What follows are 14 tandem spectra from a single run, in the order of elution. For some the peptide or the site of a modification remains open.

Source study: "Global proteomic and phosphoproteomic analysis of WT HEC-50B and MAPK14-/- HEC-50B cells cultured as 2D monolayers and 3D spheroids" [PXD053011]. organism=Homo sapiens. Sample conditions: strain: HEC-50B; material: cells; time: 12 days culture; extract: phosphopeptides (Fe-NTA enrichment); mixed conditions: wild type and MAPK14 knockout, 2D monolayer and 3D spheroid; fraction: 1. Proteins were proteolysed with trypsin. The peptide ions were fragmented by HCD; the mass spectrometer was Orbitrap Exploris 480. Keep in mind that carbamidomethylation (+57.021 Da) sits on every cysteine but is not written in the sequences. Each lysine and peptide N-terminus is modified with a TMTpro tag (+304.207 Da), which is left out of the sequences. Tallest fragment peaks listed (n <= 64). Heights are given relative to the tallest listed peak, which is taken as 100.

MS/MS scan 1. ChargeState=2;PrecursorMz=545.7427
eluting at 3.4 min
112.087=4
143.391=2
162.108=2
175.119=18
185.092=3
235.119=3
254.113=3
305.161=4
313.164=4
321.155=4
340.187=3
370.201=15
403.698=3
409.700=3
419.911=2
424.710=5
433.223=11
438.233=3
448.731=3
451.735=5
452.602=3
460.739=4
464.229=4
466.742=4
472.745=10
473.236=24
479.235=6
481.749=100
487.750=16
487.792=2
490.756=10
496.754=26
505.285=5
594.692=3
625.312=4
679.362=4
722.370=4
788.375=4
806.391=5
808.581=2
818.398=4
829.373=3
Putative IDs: no reliable match

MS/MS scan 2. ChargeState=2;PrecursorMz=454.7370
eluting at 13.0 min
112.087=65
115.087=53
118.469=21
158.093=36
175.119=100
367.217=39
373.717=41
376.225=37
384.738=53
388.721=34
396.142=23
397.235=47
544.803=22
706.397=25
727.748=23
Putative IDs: no reliable match

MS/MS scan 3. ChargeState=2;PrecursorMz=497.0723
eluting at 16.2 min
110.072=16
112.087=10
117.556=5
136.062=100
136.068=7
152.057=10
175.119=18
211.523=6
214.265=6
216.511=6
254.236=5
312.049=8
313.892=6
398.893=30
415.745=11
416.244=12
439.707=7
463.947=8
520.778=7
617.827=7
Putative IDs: no peptide assigned

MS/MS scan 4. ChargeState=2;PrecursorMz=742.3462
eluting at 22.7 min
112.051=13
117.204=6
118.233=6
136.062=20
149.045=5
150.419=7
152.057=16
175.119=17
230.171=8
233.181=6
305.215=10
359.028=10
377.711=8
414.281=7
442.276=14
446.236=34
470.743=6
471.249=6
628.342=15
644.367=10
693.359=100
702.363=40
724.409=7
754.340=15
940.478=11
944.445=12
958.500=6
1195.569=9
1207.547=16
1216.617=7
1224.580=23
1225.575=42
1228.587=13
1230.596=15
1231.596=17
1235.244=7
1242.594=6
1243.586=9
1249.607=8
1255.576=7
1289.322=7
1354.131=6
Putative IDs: not identified

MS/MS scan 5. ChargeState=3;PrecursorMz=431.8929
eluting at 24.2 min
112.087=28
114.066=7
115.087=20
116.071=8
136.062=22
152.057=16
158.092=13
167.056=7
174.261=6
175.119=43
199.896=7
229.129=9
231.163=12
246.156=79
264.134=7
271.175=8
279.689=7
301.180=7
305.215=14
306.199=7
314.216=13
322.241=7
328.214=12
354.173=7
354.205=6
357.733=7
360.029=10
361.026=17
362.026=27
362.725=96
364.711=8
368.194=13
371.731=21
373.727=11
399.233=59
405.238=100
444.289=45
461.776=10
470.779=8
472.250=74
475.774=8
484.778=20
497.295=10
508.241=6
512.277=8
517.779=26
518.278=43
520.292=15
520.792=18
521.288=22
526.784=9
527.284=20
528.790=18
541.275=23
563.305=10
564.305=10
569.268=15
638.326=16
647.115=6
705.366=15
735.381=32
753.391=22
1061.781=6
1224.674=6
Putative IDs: {"RPPS(ph)PEAR": "95%"}
Mods: phosphorylation on S4
Fragment assignments:
112.087 → immonium R-NH3
158.092 → y1-NH3
175.119 → y1
229.129 → y2-NH3
231.163 → b1++
246.156 → y2
271.175 → b2-NH3++
279.689 → b2++
305.215 → intact tag
328.214 → b3++
362.725 → b4-H3PO4++
368.194 → y7-H3PO4++
399.233 → precursor-H3PO4+++
472.250 → y4
475.774 → b6-H3PO4++
541.275 → y5-H3PO4
638.326 → y6-H3PO4
735.381 → y7-H3PO4

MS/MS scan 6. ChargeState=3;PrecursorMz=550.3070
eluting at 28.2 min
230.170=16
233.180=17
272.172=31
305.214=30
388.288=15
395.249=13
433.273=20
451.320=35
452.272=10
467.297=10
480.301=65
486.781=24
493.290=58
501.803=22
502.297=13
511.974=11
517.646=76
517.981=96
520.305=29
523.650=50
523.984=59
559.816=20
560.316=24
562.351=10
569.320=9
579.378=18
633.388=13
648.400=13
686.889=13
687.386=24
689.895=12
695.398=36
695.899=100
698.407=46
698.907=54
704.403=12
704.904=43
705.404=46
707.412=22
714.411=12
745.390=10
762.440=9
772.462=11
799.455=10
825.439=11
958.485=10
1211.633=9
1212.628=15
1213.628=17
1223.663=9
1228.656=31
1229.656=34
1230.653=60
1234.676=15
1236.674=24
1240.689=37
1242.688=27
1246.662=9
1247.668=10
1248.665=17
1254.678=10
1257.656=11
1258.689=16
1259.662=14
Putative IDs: {"QSIRNS(ph)QK": "98%"}
Mods: phosphorylation on S6
Fragment assignments:
305.214 → intact tag
395.249 → b4++
433.273 → b1
451.320 → y1
452.272 → b5++
486.781 → b6-H3PO4++
502.297 → b2-H2O
517.646 → precursor-H3PO4+++
517.981 → precursor-H3PO4+++ iso1
520.305 → b2
562.351 → y2-NH3
579.378 → y2
633.388 → b3
648.400 → y3-H3PO4
762.440 → y4-H3PO4
772.462 → b4-NH3

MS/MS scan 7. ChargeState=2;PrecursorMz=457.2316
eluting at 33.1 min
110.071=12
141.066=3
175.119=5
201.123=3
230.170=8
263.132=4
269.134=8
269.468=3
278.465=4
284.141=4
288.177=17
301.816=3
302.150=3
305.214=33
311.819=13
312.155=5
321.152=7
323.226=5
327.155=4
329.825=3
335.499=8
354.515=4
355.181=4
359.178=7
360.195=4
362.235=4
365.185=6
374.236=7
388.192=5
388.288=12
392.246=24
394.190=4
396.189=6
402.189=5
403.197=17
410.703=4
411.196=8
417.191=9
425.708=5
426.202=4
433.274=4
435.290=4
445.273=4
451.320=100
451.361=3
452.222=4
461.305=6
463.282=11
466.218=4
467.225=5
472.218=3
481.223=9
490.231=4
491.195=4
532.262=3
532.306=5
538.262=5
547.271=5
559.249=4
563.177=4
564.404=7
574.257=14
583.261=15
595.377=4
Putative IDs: no confident match

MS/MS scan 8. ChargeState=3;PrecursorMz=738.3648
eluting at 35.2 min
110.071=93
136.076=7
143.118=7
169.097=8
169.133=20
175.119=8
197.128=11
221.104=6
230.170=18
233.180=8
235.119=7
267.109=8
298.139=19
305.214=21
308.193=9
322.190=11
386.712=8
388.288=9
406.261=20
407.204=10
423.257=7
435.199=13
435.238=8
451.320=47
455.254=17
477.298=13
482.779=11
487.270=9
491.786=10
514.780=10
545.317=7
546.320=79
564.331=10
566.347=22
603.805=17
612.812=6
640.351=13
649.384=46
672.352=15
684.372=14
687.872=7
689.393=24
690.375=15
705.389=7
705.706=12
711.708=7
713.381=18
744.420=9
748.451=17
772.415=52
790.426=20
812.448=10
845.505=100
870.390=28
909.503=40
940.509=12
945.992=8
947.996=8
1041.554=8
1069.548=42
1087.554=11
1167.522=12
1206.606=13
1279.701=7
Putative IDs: no peptide assigned

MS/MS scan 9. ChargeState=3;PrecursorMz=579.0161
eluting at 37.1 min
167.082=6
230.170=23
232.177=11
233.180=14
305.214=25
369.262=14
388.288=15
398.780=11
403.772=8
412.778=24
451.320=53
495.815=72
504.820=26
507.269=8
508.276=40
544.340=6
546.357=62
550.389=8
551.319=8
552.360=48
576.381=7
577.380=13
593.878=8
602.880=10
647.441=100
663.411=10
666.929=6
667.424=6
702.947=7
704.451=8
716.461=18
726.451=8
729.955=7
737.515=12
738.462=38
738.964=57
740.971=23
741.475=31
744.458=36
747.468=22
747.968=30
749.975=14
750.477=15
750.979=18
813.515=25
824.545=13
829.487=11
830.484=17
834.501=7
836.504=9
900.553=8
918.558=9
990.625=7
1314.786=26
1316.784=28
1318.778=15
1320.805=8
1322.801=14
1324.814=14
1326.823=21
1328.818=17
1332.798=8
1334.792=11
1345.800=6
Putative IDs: {"KSPS(ph)PVK": "90%"}
Mods: phosphorylation on S4
Fragment assignments:
305.214 → intact tag
369.262 → b1++
403.772 → b2-H2O++
412.778 → b2++
451.320 → y1
495.815 → b4-H3PO4++
544.340 → b5-H3PO4++
546.357 → precursor-H3PO4+++
550.389 → y2
593.878 → b6-H3PO4++
647.441 → y3
716.461 → y4-H3PO4
737.515 → b1
813.515 → y5-H3PO4
824.545 → b2
900.553 → y6-H3PO4
990.625 → b4-H3PO4

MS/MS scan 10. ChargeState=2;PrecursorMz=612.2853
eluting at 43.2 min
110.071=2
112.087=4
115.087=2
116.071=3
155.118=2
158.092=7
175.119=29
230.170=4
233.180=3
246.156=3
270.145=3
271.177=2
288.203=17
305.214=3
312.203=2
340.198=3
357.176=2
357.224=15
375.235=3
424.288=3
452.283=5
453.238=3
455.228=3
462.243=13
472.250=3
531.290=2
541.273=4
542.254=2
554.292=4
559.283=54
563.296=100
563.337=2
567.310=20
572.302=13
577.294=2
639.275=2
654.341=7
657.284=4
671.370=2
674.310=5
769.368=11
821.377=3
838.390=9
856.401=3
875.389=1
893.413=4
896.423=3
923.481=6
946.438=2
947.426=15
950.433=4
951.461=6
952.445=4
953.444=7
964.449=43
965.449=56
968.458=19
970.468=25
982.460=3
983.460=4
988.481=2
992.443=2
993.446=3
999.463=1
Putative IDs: not identified

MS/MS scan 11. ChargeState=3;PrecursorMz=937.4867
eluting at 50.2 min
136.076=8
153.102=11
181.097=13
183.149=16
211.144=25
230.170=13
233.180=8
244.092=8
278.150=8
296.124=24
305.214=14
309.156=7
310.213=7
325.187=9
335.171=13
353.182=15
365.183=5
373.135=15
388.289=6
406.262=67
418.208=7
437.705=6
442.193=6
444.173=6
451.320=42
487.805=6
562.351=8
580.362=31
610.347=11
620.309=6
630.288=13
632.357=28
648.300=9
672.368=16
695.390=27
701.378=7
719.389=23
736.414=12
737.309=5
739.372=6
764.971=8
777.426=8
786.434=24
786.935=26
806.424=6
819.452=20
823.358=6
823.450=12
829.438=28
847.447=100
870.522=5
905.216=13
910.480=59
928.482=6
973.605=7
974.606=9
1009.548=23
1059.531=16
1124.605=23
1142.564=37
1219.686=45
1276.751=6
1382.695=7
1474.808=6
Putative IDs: no confident match

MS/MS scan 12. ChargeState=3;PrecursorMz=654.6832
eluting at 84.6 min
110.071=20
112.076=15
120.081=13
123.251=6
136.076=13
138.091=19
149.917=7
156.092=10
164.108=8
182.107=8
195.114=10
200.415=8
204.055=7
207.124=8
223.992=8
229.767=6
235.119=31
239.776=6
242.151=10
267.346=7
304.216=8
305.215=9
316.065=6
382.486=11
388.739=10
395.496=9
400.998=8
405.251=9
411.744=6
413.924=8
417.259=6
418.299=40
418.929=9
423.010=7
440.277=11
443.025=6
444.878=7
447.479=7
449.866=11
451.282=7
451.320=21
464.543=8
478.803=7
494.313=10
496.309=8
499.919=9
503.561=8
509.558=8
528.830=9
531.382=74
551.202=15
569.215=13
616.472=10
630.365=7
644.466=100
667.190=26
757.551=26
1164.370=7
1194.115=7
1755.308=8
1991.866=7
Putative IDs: unassigned

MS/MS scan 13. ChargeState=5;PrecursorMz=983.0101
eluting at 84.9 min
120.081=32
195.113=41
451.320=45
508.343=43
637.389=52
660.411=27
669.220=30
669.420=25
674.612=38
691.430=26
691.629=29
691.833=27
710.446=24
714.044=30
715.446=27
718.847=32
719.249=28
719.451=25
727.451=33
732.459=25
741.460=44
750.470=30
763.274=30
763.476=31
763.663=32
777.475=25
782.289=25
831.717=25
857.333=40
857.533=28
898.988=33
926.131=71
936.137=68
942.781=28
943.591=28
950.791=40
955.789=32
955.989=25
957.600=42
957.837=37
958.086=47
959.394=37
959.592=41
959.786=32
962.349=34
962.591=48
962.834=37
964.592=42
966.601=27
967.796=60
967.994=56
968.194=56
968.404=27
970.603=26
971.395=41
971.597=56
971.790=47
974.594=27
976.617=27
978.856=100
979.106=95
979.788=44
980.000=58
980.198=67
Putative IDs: no peptide assigned

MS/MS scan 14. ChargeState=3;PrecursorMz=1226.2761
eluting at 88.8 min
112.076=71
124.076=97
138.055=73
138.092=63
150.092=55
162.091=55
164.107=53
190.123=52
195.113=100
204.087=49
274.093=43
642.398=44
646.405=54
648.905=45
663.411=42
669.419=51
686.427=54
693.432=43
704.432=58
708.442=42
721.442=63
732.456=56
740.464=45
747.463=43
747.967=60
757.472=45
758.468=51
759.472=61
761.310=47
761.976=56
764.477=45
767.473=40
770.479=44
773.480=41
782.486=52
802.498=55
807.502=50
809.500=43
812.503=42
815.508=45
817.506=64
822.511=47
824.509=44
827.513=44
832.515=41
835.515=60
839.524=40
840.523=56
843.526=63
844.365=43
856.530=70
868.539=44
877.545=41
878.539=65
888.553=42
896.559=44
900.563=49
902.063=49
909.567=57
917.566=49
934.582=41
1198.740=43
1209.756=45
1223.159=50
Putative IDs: no reliable match